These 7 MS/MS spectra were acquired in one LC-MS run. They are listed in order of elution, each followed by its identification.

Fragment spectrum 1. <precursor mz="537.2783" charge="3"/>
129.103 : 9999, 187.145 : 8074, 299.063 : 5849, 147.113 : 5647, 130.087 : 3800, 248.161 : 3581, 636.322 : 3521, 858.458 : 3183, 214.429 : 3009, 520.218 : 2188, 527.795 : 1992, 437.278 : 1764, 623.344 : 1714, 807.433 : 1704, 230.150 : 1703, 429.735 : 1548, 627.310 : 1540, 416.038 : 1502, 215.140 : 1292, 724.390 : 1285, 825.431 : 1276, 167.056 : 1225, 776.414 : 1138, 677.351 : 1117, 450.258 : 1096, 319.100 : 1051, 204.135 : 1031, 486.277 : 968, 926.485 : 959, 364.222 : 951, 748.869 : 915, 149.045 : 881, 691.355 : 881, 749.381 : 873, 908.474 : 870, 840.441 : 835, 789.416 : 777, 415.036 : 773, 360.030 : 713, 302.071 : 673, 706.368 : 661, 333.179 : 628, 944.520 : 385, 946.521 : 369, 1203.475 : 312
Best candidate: IDKPNHEVTKDEGK (confidence 99%)
Modifications: none | Explained intensity: 31%
Fragment annotation:
* 129.103 = y1-H2O
* 130.087 = y1-NH3
* 147.113 = y1
* 204.135 = y2
* 333.179 = y3
* 627.310 = y11^2+
* 677.351 = y6
* 691.355 = y12^2+
* 748.869 = y13^2+
* 776.414 = y7

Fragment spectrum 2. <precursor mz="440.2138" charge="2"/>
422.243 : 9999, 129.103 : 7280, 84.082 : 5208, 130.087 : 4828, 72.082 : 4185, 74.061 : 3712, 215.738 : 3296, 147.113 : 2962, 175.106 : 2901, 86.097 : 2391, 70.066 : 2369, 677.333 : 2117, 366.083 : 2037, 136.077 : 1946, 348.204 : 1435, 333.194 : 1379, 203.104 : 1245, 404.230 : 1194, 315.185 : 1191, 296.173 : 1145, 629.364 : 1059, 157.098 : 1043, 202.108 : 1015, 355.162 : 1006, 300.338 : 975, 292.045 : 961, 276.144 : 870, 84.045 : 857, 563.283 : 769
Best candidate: TTNETWK (confidence 95%)
Modifications: none | Explained intensity: 48%
Fragment annotation:
* 74.061 = a1
* 84.045 = imm. E-H2O
* 84.082 = imm. K-NH3
* 129.103 = y1-H2O
* 130.087 = y1-NH3
* 147.113 = y1
* 175.106 = a2
* 203.104 = b2
* 315.185 = y2-H2O
* 333.194 = y2
* 563.283 = y4
* 677.333 = y5

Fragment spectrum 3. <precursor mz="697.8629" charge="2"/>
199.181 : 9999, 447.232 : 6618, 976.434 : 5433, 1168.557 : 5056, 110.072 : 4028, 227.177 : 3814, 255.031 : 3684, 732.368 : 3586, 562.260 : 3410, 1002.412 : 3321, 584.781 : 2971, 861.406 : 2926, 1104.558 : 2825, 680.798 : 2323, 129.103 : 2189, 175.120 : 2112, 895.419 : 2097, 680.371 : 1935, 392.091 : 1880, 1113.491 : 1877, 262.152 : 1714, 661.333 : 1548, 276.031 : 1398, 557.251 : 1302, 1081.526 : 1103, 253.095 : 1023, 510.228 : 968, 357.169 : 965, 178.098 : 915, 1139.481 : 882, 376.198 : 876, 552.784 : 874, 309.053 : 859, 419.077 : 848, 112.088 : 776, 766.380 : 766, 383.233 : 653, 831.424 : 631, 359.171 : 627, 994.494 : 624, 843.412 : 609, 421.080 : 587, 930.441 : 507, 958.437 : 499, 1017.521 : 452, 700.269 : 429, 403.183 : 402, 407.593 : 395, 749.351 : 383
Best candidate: IISSVEQKEM[+15.9949]SK (confidence 99%)
Modifications: oxidation on M10 | Explained intensity: 37%
Fragment annotation:
* 129.103 = y1-H2O
* 199.181 = a2
* 227.177 = b2
* 383.233 = b4-H2O
* 403.183 = SSVE internal
* 510.228 = y4
* 552.784 = y10-CH4SO^2+
* 584.781 = y10^2+
* 749.351 = y6-NH3
* 766.380 = y6
* 831.424 = y7-CH4SO
* 895.419 = y7
* 994.494 = y8
* 1017.521 = y9-CH4SO
* 1081.526 = y9
* 1104.558 = y10-CH4SO
* 1168.557 = y10

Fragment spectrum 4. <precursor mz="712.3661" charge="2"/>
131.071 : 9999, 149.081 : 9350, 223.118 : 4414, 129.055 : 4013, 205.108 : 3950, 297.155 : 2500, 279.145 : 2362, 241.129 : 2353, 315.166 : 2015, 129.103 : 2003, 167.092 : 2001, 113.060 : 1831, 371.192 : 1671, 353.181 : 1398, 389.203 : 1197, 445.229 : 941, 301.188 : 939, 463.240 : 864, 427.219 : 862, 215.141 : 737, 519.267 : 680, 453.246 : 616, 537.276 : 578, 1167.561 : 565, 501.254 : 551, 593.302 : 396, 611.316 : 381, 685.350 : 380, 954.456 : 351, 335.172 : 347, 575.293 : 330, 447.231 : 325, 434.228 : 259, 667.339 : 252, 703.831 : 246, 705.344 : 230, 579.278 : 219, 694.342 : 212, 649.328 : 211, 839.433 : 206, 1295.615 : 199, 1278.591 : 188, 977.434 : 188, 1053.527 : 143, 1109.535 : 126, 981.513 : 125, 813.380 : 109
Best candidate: KQNVDFLYDGPK (confidence 90%)
Modifications: none | Explained intensity: 9%
Fragment annotation:
* 129.103 = y1-H2O
* 301.188 = y3
* 453.246 = b4-NH3
* 579.278 = y5
* 839.433 = y7
* 954.456 = y8
* 1053.527 = y9
* 1167.561 = y10
* 1278.591 = y11-NH3
* 1295.615 = y11

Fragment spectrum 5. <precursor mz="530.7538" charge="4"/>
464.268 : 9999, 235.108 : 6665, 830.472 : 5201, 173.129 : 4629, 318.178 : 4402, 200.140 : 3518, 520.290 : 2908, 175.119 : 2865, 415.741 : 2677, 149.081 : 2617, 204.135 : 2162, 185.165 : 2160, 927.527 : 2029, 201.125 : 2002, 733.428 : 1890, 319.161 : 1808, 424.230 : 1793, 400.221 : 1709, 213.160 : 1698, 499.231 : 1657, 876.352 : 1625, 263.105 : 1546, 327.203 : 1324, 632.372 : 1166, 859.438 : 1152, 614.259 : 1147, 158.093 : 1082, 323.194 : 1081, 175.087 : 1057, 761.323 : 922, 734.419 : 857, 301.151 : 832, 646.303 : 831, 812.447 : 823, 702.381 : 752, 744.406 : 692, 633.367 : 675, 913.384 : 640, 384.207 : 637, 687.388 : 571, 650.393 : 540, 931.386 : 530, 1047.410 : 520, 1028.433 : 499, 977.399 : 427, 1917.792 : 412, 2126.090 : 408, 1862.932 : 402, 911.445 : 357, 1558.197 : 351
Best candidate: DFVHFDDTSEPPTETVRK (confidence 99%)
Modifications: none | Explained intensity: 50%
Fragment annotation:
* 173.129 = TV-CO internal
* 201.125 = TV internal
* 235.108 = a2
* 263.105 = b2
* 384.207 = FVH internal
* 415.741 = y7^2+
* 464.268 = y8^2+
* 499.231 = b4
* 632.372 = y5
* 646.303 = b5
* 733.428 = y6
* 761.323 = b6
* 830.472 = y7
* 876.352 = b7
* 927.527 = y8
* 977.399 = b8

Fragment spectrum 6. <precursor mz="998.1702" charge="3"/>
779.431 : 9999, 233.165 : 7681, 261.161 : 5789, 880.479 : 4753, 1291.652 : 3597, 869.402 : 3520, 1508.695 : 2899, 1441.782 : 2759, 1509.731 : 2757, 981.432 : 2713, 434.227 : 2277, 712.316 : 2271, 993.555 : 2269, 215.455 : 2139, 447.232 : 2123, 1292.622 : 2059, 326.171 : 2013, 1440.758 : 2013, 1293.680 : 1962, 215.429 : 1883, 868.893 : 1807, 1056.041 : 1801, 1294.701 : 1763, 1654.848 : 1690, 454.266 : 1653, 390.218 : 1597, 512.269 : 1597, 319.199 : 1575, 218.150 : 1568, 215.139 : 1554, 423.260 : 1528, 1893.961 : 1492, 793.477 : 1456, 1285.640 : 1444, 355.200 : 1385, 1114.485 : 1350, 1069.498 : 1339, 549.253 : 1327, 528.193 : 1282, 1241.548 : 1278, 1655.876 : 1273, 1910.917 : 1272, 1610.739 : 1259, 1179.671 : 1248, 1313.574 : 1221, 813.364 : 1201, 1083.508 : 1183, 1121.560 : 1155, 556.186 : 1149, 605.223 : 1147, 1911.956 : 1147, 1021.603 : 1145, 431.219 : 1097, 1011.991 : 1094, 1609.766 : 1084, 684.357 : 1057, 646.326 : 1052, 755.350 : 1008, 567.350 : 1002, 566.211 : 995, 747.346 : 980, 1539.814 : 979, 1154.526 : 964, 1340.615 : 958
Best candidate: FIYTNNETVQQDVFNSADIKELYLK (confidence 90%)
Modifications: none | Explained intensity: 24%
Fragment annotation:
* 233.165 = a2
* 261.161 = b2
* 423.260 = y3
* 793.477 = y6
* 1021.603 = y8
* 1056.041 = y18^2+
* 1179.671 = y10
* 1285.640 = b22^2+
* 1293.680 = y11
* 1440.758 = y12
* 1539.814 = y13
* 1654.848 = y14
* 1893.961 = y16-NH3

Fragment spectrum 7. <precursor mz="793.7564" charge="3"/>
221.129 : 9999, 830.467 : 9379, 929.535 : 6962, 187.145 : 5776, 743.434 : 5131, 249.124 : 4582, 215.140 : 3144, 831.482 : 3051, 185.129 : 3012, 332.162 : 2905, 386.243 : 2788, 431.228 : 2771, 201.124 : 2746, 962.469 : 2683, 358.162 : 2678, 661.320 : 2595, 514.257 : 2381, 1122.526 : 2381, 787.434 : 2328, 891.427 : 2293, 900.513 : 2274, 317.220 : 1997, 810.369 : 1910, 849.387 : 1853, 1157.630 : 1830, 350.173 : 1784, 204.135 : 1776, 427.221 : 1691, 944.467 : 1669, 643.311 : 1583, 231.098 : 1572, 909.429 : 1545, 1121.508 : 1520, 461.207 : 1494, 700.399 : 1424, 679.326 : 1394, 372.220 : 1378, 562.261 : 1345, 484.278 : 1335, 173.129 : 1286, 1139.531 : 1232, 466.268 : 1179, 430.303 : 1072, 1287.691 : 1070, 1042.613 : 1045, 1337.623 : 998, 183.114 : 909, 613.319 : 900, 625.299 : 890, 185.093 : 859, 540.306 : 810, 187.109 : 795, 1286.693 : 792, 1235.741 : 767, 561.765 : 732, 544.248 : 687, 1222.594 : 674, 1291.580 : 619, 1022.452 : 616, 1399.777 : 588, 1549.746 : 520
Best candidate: TLTSVYDSILEDIVSPSEIIGK (confidence 99%)
Modifications: none | Explained intensity: 44%
Fragment annotation:
* 187.109 = y2-NH3
* 187.145 = a2
* 204.135 = y2
* 215.140 = b2
* 317.220 = y3
* 332.162 = SVY-H2O internal
* 350.173 = SVY internal
* 358.162 = LED internal
* 372.220 = y7^2+
* 427.221 = PSEI internal
* 430.303 = y4
* 484.278 = b5-H2O
* 540.306 = PSEII internal
* 700.399 = y13^2+
* 743.434 = y7
* 830.467 = y8
* 849.387 = b8-H2O
* 929.535 = y9
* 1042.613 = y10
* 1157.630 = y11
* 1286.693 = y12
* 1287.691 = y12 isotope
* 1399.777 = y13

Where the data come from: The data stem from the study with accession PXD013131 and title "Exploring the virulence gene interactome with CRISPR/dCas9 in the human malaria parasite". The material is from Plasmodium falciparum 3D7. Experimental condition: strain: 3D7. Digestion enzyme: trypsin. Acquired on Q Exactive HF-X with HCD.